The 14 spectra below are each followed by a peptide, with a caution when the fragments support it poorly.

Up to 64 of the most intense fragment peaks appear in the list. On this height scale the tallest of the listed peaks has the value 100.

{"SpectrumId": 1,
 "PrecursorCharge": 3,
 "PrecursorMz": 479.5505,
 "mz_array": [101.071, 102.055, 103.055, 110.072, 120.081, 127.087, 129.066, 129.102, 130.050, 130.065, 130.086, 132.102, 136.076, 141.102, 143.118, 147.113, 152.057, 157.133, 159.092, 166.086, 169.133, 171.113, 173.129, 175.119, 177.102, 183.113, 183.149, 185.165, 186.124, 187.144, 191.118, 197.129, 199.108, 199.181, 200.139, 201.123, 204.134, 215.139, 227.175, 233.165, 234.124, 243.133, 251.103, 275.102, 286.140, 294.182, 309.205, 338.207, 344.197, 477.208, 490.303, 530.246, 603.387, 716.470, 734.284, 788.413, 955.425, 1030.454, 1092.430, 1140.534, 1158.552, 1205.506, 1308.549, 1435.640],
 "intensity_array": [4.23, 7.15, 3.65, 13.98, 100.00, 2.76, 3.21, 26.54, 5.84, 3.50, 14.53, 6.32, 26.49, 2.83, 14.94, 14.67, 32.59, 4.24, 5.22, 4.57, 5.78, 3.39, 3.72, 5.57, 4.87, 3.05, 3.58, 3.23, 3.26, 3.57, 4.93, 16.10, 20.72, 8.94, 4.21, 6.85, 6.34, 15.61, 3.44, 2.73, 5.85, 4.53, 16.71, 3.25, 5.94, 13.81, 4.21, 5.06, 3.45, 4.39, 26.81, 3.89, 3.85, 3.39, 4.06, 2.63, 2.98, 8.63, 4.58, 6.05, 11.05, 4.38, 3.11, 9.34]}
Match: DYVAQFEASALGK and a calcium ion in place of two protons (+37.947 Da), position not fixed by the fragments (prob. 35%)
Precursor neutral mass: 1435.630 Da
Labelled peaks:
ion	m/z
F immonium	120.081
y1-18	129.102
Y immonium	136.076
a2	251.103
y1	147.113
y1-17	130.086
y11	1158.552
y2	204.134
y11-18	1140.534
Q immonium	101.071
y10(2+)	530.246
y2-18	186.124

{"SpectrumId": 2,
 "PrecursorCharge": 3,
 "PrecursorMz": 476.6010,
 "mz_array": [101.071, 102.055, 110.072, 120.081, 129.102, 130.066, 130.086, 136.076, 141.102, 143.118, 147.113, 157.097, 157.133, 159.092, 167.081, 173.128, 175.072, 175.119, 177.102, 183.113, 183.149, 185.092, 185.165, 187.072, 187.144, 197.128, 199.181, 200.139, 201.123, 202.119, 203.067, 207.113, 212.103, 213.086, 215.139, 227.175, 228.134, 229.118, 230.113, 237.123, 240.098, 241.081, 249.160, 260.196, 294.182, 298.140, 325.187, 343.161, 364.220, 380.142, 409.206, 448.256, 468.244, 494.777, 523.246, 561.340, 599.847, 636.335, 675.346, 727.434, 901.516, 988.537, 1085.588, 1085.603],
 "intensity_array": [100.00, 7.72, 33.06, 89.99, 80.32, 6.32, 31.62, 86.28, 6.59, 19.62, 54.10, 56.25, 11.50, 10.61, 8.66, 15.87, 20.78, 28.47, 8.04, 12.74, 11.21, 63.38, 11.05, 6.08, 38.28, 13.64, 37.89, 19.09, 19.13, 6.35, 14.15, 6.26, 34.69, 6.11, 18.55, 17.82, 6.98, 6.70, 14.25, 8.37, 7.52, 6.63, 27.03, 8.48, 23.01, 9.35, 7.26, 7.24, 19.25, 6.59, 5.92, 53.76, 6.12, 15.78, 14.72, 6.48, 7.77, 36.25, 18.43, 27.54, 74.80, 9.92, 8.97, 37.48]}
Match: [+57.0215]-ATLPSPDKLPGFK (prob. 70%)
Precursor neutral mass: 1426.781 Da
Labelled peaks:
ion	m/z
a1	101.071
F immonium	120.081
y1-18	129.102
y8	901.516
y1	147.113
y4	448.256
y10	1085.603
b2-18	212.103
y1-17	130.086
y2	294.182
y9(2+)	494.777
b2	230.113
y11(2+)	599.847
b3-18	325.187
y5	561.340
a2	202.119

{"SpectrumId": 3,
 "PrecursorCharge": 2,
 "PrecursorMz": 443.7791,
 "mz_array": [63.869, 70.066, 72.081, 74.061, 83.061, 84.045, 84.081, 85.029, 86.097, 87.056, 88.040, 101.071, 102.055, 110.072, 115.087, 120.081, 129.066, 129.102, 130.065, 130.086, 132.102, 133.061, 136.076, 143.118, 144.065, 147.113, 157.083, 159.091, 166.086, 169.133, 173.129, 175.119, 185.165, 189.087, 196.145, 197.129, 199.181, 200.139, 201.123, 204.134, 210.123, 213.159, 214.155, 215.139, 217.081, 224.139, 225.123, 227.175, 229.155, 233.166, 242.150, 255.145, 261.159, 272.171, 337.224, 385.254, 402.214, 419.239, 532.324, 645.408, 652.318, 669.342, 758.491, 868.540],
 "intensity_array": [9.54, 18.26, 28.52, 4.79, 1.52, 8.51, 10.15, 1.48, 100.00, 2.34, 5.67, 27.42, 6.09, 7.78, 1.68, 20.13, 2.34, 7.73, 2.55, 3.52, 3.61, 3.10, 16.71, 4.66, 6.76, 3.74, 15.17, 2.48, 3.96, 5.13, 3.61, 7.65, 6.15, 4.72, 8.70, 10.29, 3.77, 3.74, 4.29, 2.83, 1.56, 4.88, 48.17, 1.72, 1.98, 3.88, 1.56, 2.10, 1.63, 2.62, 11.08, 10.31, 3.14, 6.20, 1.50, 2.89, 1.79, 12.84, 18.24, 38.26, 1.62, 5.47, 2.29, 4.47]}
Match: QILLPFR (prob. 85%)
Calculated mass: 885.5436 Da | Precursor neutral mass: 885.544 Da
Labelled peaks:
ion	m/z
L/I immonium	86.097
a2	214.155
y5	645.408
a1	101.071
F immonium	120.081
P immonium	70.066
y4	532.324
y3	419.239
b2	242.150
Q-17 immonium	84.045
y1	175.119
b2-18	224.139
int IL-28	199.181
y6	758.491
int IL	227.175
y3-17	402.214
b2-17	225.123
b3-18	337.224

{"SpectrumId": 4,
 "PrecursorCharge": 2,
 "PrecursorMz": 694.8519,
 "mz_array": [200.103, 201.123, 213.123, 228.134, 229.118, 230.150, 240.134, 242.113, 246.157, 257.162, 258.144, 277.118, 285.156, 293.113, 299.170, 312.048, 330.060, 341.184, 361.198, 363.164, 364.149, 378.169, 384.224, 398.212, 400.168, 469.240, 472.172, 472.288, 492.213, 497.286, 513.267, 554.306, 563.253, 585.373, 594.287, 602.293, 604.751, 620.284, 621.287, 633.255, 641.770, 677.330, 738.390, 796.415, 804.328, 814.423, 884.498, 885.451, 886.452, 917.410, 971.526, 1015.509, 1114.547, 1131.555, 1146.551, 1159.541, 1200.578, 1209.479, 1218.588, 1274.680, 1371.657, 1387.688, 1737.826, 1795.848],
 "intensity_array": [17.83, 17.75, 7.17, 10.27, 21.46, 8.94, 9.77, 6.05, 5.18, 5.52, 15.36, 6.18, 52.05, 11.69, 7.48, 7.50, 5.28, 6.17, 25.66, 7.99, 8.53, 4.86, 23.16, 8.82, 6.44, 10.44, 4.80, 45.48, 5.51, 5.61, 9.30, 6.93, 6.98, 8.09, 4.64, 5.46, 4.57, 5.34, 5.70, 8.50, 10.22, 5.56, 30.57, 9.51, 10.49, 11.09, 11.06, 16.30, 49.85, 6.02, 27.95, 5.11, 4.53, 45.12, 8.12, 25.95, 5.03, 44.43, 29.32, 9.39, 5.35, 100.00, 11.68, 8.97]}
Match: [+57.0215]-ISC[+57.0215]SGNQLPTVR (prob. 80%)
Precursor neutral mass: 1387.689 Da
Labelled peaks:
ion	m/z
y4	472.288
y10	1131.555
y11	1218.588
y9	971.526
b2	258.144
y8	884.498
b7	804.328
b2-18	240.134
a2	230.150
y5	585.373
b3-18	400.168
b8	917.410
y2-17	257.162
y11-18	1200.578

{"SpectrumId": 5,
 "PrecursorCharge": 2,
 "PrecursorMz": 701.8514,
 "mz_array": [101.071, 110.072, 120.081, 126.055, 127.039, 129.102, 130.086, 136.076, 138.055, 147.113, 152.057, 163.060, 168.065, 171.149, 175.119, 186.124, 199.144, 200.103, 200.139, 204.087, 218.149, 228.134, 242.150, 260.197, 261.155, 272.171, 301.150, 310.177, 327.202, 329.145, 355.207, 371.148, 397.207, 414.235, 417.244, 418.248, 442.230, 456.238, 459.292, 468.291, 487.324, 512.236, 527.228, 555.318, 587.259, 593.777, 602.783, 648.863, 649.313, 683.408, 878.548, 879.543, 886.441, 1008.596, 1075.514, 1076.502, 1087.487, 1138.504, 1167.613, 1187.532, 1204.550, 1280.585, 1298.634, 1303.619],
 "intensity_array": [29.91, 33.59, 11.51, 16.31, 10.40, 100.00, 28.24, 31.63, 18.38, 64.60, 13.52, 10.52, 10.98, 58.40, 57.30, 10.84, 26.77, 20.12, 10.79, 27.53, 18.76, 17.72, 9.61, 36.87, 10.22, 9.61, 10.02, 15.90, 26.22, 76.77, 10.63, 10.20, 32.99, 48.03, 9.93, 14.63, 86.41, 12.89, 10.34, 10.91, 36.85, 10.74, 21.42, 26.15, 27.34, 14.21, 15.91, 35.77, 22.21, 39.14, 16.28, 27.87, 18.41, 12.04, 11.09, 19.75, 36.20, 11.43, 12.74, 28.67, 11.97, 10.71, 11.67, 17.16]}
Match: VVQGHQ[+0.9840]QLDSYK (prob. 55%); or VVQGHQQ[+0.9840]LDSYK (prob. 40%)
Precursor neutral mass: 1401.688 Da
Labelled peaks for the first candidate:
ion	m/z
y1-18	129.102
y1	147.113
a2	171.149
H immonium	110.072
y3	397.207
Y immonium	136.076
Q immonium	101.071
y10-17	1187.532
y1-17	130.086
b2	199.144
b3	327.202
y9	1076.502
y11	1303.619
y10(2+)	602.783
y2	310.177
y10-18(2+)	593.777
y10	1204.550
b10-18	1075.514
y4	512.236

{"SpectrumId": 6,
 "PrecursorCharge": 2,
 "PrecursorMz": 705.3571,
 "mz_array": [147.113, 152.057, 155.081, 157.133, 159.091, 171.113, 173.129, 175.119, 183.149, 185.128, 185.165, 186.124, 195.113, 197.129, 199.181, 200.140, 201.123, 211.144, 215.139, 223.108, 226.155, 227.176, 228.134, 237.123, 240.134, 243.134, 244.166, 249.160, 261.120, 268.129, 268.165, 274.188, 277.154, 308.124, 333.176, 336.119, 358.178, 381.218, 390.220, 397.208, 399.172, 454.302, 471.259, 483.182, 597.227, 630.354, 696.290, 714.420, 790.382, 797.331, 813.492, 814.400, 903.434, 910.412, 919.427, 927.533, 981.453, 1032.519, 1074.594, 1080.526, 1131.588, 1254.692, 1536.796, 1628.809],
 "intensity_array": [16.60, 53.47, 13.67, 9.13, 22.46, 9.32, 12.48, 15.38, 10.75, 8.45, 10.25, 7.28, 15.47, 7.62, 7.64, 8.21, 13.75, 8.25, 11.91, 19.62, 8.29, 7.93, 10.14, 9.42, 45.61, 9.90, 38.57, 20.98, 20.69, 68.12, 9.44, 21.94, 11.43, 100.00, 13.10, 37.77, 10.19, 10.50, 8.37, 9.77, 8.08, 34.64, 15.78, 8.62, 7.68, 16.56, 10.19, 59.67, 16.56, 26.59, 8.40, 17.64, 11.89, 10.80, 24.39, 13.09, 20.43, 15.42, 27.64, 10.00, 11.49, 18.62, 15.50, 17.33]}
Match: [+57.0215]-DYFNVPYPLPK (prob. 55%); or D[+57.0215]YFNVPYPLPK (prob. 15%)
Precursor neutral mass: 1408.700 Da
Labelled peaks for the first candidate:
ion	m/z
a2	308.124
y6	714.420
y2	244.166
b2	336.119
y4	454.302
y9	1074.594
y1	147.113
int PYPL	471.259
y8	927.533
b5	696.290
int PYP	358.178
b3	483.182
y7	813.492
y2-18	226.155
b4	597.227

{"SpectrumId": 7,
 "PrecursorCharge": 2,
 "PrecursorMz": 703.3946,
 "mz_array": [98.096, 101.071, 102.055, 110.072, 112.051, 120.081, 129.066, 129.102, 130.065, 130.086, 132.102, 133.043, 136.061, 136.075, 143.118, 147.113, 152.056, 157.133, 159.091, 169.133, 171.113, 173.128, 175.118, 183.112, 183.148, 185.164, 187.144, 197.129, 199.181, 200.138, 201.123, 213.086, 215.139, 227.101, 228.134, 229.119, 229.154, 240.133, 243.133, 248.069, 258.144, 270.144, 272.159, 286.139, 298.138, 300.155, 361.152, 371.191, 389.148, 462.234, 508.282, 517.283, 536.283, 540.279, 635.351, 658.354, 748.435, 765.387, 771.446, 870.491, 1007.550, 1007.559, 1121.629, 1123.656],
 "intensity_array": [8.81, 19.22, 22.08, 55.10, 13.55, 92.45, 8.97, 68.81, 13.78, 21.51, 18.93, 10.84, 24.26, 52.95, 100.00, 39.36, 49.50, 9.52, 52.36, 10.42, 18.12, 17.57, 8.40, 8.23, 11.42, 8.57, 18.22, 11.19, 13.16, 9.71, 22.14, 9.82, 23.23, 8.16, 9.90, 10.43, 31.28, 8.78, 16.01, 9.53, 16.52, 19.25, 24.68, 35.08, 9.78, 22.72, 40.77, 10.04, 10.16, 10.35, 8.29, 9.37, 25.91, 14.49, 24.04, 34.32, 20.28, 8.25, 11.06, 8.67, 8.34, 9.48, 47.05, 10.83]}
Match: [+57.0215]-LDLHVIPVWEK (prob. 80%)
Precursor neutral mass: 1404.775 Da
Labelled peaks:
ion	m/z
a1	143.118
y1-18	129.102
H immonium	110.072
W immonium	159.091
y1	147.113
b2	286.139
y5	658.354
b4	536.283
b5	635.351
E immonium	102.055
y1-17	130.086
b6	748.435
b1	171.113
a2	258.144
y6	771.446
y3	462.234
y8	1007.559

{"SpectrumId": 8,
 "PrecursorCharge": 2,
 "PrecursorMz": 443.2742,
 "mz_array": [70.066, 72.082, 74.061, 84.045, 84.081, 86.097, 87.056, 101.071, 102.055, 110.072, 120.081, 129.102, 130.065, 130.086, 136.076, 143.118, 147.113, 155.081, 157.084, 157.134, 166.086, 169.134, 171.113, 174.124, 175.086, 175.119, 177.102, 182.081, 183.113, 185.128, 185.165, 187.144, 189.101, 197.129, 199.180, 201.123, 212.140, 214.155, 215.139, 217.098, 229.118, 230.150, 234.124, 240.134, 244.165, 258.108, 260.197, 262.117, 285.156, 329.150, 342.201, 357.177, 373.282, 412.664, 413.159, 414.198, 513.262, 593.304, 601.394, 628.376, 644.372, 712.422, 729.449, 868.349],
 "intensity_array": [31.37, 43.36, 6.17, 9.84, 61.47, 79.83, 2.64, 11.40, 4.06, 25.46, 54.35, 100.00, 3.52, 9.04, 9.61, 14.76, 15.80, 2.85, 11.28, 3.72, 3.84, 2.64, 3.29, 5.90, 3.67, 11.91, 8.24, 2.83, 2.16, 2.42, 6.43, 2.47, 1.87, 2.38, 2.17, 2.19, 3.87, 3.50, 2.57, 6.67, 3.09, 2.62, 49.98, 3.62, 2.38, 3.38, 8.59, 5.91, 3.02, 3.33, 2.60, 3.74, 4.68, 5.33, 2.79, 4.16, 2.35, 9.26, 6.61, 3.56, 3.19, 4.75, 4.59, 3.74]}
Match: [+57.0215]-VQEVLLK (prob. 75%)
Precursor neutral mass: 884.534 Da
Labelled peaks:
ion	m/z
a1	129.102
L/I immonium	86.097
K-17 immonium	84.081
V immonium	72.082
y1	147.113
Q immonium	101.071
E-18 immonium	84.045
y1-17	130.086
y2	260.197
y5	601.394
y6-17	712.422
y3	373.282
y6	729.449
b3	414.198
E immonium	102.055
int QEV	357.177
b2	285.156
int EVL	342.201
b4	513.262

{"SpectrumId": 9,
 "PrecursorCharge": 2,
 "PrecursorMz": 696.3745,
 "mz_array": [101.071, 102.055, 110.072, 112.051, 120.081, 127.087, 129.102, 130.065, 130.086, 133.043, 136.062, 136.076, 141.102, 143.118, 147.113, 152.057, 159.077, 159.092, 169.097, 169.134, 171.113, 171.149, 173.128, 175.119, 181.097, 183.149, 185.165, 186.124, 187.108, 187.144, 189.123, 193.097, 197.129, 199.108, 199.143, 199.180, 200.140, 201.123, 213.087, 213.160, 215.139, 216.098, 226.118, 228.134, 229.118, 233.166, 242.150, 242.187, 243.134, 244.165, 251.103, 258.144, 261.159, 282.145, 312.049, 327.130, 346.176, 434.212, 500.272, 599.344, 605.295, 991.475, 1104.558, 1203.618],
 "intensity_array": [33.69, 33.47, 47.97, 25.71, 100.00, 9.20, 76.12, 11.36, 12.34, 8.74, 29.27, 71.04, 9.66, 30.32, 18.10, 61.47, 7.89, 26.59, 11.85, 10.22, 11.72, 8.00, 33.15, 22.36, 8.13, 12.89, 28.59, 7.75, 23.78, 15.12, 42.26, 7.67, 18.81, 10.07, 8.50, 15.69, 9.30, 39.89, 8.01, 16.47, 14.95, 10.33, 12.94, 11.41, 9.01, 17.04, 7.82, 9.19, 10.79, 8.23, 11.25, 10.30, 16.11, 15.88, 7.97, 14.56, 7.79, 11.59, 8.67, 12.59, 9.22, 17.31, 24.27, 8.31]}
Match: ESQFLKEELVVA (prob. 50%)
Precursor neutral mass: 1390.734 Da
Labelled peaks:
ion	m/z
F immonium	120.081
y2	189.123
Q immonium	101.071
a1	102.055
b9	1104.558
b8	991.475
b3-18	327.130
y2-18	171.113
b5	605.295
b10	1203.618

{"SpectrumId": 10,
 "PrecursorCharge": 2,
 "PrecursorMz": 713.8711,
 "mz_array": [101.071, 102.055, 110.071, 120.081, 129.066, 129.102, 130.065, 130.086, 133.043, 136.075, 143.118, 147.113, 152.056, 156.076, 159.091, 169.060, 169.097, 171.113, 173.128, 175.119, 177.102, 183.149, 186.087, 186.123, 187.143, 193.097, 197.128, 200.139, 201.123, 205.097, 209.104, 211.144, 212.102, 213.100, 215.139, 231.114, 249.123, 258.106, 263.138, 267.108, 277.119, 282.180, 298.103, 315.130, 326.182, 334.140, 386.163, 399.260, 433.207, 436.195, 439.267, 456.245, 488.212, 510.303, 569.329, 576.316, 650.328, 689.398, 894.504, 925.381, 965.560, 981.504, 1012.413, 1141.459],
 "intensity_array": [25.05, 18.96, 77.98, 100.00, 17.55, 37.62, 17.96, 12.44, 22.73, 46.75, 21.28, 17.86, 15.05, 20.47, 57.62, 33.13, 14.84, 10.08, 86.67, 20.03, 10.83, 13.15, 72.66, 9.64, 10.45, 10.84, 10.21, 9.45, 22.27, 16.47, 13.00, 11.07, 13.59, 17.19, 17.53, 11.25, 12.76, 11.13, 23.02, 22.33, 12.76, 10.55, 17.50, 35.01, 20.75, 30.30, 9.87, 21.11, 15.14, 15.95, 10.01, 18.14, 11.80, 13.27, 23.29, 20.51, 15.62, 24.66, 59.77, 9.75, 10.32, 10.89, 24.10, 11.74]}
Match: GQEFAPTSVAIIGH (prob. 99%)
Calculated mass: 1425.7252 Da | Precursor neutral mass: 1425.728 Da
Labelled peaks:
ion	m/z
F immonium	120.081
H immonium	110.071
b2	186.087
y9	894.504
b3	315.130
b2-17	169.060
Q immonium	101.071
int PTSVAI	569.329
y3	326.182
y1	156.076
E immonium	102.055
int PTSVA	456.245
b3-17	298.103
y2	213.100
y5	510.303
y4	439.267

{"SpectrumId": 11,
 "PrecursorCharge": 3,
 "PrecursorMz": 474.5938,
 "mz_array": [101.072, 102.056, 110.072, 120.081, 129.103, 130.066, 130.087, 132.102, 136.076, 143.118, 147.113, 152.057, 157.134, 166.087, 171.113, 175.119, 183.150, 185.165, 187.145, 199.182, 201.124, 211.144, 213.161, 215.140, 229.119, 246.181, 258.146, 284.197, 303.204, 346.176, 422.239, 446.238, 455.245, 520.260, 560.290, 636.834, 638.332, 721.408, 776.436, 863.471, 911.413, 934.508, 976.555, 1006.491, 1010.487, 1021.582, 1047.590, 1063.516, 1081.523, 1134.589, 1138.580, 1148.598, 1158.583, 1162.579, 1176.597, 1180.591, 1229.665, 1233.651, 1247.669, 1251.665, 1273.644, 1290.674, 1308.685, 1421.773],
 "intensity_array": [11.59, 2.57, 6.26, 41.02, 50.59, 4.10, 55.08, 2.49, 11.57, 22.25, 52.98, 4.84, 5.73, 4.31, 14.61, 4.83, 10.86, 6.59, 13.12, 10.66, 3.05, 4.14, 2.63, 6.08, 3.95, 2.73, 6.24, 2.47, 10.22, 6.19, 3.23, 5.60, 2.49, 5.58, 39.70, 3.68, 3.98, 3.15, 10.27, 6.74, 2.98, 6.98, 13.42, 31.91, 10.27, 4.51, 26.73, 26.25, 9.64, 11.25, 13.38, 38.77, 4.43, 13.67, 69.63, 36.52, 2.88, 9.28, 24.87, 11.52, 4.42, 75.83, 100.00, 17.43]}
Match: LGLVGVNLSLDGVK + a calcium ion in place of two protons (+37.947 Da) (site open) (prob. 90%)
Precursor neutral mass: 1420.760 Da
Labelled peaks:
ion	m/z
y13	1308.685
y13-18	1290.674
b12	1176.597
y1-17	130.087
y1	147.113
y1-18	129.103
a12	1148.598
a2	143.118
parent	1421.773
b2	171.113
y11	1138.580
y12	1251.665
y3	303.204
y12-18	1233.651
int LV-28	185.165
y10(2+)	520.260
b12-18	1158.583
int LS	201.124
y2	246.181
int LV	213.161
b3	284.197

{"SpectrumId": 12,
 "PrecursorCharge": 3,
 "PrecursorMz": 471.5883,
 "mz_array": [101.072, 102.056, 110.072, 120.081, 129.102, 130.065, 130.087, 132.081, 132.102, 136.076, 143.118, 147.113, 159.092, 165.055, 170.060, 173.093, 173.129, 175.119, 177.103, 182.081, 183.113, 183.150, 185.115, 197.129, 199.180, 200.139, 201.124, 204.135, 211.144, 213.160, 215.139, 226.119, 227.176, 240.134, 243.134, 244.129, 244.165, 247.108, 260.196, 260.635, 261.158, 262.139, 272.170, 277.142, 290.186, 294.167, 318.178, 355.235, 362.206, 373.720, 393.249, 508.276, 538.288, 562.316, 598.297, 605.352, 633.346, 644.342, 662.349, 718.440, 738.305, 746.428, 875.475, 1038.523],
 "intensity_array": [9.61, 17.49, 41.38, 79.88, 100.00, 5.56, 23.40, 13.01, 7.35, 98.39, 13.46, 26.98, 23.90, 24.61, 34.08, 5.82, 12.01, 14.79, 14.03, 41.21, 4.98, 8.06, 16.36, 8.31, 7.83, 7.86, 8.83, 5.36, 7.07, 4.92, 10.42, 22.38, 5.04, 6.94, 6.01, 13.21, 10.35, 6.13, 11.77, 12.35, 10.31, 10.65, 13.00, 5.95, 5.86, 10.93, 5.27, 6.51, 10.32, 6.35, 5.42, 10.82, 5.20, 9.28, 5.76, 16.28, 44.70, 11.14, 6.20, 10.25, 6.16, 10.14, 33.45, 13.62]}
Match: HRPELIEYDKL (prob. 99%)
Calculated mass: 1411.7460 Da | Precursor neutral mass: 1411.743 Da
Labelled peaks:
ion	m/z
Y immonium	136.076
b5	633.346
H immonium	110.072
b7	875.475
E immonium	102.056
a5	605.352
b4(2+)	260.635
y2	260.196
b2	294.167
a6	718.440
b6	746.428
y1	132.102
b6(2+)	373.720
b2-17	277.142
y4	538.288

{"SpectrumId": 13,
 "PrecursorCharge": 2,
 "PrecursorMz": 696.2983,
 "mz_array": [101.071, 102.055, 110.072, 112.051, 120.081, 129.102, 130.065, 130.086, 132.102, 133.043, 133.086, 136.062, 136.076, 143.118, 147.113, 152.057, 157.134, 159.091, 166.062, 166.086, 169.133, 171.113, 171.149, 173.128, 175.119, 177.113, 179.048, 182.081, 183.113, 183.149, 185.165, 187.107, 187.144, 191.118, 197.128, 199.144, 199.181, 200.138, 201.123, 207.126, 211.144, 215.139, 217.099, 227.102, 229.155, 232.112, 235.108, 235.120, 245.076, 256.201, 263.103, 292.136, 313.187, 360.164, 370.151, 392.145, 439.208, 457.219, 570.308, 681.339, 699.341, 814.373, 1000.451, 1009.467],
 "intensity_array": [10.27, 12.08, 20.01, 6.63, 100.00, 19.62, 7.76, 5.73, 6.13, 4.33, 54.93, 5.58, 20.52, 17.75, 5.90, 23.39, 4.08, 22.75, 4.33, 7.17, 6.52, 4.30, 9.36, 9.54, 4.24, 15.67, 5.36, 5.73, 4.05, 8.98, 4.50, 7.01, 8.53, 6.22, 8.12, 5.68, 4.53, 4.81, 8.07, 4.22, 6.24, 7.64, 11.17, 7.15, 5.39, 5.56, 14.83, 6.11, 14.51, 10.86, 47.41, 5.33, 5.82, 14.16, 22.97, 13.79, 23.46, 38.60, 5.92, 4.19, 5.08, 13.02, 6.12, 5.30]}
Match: FDEWDELPHGF (prob. 99%)
Calculated mass: 1390.5830 Da | Precursor neutral mass: 1390.582 Da
Labelled peaks:
ion	m/z
F immonium	120.081
b2	263.103
y4	457.219
y4-18	439.208
W immonium	159.091
H immonium	110.072
a2	235.108
y3	360.164
b3	392.145
y7	814.373
E immonium	102.055
y1	166.086
y8	1000.451
y5	570.308
y6	699.341
y6-18	681.339

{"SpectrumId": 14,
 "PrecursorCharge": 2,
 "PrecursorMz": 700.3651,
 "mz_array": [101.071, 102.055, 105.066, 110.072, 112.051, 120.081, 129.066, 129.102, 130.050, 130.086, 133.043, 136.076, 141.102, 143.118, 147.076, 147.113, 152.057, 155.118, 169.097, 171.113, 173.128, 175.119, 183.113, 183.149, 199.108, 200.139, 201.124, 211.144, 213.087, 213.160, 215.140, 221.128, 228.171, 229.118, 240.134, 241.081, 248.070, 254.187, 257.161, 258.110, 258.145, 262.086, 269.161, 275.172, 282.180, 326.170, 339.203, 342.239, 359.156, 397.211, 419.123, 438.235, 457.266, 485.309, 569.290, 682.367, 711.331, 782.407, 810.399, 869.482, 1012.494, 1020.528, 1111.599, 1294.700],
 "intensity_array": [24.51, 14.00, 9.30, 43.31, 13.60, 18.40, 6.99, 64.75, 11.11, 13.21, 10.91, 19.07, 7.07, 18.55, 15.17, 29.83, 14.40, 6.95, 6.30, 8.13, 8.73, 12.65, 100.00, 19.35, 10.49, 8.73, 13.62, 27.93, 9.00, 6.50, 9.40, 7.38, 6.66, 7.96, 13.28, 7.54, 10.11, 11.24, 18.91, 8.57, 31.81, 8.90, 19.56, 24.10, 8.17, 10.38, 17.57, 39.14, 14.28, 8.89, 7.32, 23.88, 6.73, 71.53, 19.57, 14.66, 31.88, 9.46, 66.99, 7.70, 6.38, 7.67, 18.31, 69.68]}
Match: [+57.0215]-VMVDANEVPIQK (prob. 35%)
Precursor neutral mass: 1398.716 Da
Labelled peaks:
ion	m/z
y4	485.309
a1	129.102
y2-17	258.145
y1	147.113
Q immonium	101.071
y2	275.172
y2-18	257.161
E immonium	102.055
y1-17	130.086
b9	1012.494

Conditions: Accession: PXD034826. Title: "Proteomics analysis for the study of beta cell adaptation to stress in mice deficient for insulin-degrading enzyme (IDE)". Material from Mus musculus was analysed. The study asks how deficiency of insulin-degrading enzyme (IDE) affects protein homeostasis and the unfolded protein response in pancreatic beta cells. Islets from three IDE knockout and three wild-type non-obese diabetic (NOD) mice were compared by label-free proteomics, each sample injected three times. Enzymatic digestion was performed using trypsin. Instrument of acquisition: timsTOF. Where isotope peaks gave a fragment's charge, it was converted to its singly charged m/z.